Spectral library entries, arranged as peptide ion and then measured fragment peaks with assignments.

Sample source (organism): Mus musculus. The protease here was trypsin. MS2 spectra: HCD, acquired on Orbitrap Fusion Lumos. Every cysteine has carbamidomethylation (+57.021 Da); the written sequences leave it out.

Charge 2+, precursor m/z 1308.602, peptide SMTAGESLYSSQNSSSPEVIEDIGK
  128.321:83
  129.102:146 (y1-H2O+)
  136.798:77
  138.054:97
  147.112:114 (y1+)
  151.592:87
  168.066:94
  173.488:622
  173.506:272
  204.087:131
  204.133:519 (y2+)
  219.079:116 (b2+)
  302.116:188 (b3-H2O+)
  317.217:385 (y3+)
  320.125:148 (b3+)
  373.153:153 (b4-H2O+)
  430.170:162 (b5-H2O+)
  432.244:416 (y4+)
  540.151:159
  555.262:147
  559.213:171 (b6-H2O+)
  561.287:610 (y5+)
  628.234:210
  630.287:138
  646.272:155
  664.252:186 (b7+)
  674.372:738 (y6+)
  683.325:272 (internal PEVIED)
  741.319:199
  759.332:335 (b8-H2O+)
  773.440:251 (y7+)
  987.953:402
  999.539:999 (y9+)
  1086.561:290 (y10+)
  1260.615:178 (y12+)
  1589.781:158 (y15+)
Match confidence: almost certain, 99%

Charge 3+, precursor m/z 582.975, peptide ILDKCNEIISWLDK
  120.065:148
  120.080:247
  129.102:352 (y1-H2O+)
  143.081:146
  147.112:164 (y1+)
  159.091:187 (imm W)
  173.488:227
  173.507:70
  191.084:145
  199.180:656 (a2+)
  201.122:90 (internal IS)
  215.139:73
  219.079:85
  226.118:110
  227.175:277 (b2+)
  244.129:155 (y2-H2O+)
  246.181:103
  262.139:337 (y2+)
  274.118:175 (internal SW)
  348.122:103
  369.192:111 (internal ISW-H2O)
  375.223:274 (y3+)
  387.203:103 (internal ISW)
  423.212:105
  437.212:104 (b7++)
  460.277:96
  487.262:134
  561.304:252 (y4+)
  573.360:109
  619.252:83
  630.324:73 (b5+)
  647.246:213
  648.336:789 (y5+)
  703.362:91 (y11++)
  703.861:93 (y11++ isotope)
  715.324:94
  720.430:247
  732.333:78
  743.308:69
  744.377:76 (b6+)
  752.374:123 (y12-NH3++)
  760.331:204
  760.876:231 (y12++)
  761.411:999 (y6+)
  798.365:117
  799.355:72
  808.365:97
  808.909:75 (y13-NH3++)
  809.385:96
  811.402:75
  816.375:192
  817.408:236 (y13++)
  817.920:241
  819.496:179
  856.389:87 (b7-NH3+)
  873.414:581 (b7+)
  875.500:116
  922.447:74
  929.464:79
  986.505:143 (b8+)
  1003.554:78 (y8+)
  1117.583:102 (y9+)
  1277.615:102 (y10+)
  1278.621:123 (y10+ isotope)
Match confidence: almost certain, 99%

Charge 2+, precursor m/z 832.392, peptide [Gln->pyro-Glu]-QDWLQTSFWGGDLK
  120.080:169 (imm F)
  129.102:83 (y1-H2O+)
  130.066:59
  130.086:82 (y1-NH3+)
  143.117:81
  147.112:153 (y1+)
  155.070:97
  159.091:389 (imm W)
  163.111:88
  173.484:283
  173.504:306
  187.085:176
  189.122:62
  210.025:76
  213.087:77
  230.114:85 (internal QT)
  242.149:154 (internal LQ)
  249.007:72
  260.196:220 (y2+)
  341.248:219
  351.231:120
  357.278:318
  369.242:423
  375.222:65 (y3+)
  385.149:208 (a3+)
  385.239:81
  386.243:118
  387.253:645
  395.134:337 (b3-H2O+)
  404.253:103
  405.263:999
  413.145:829 (b3+)
  416.155:98 (internal WGGD)
  421.259:103
  422.262:135
  423.275:99
  432.249:100 (y4+)
  440.153:687
  440.302:124
  441.224:280
  441.294:80
  489.267:541 (y5+)
  498.236:148 (a4+)
  499.231:107
  526.229:346 (b4+)
  560.780:67 (y10-H2O++)
  616.765:70
  656.052:61
  675.345:422 (y6+)
  806.359:62
  822.415:233 (y7+)
  874.468:72
  909.446:520 (y8+)
  975.445:73
  1010.496:725 (y9+)
  1050.519:69
  1051.523:70
  1104.536:88
  1120.568:90
  1121.532:224 (y10-NH3+)
  1135.769:61
  1138.556:200 (y10+)
  1353.629:95
  1569.550:61
Match confidence: almost certain, 99%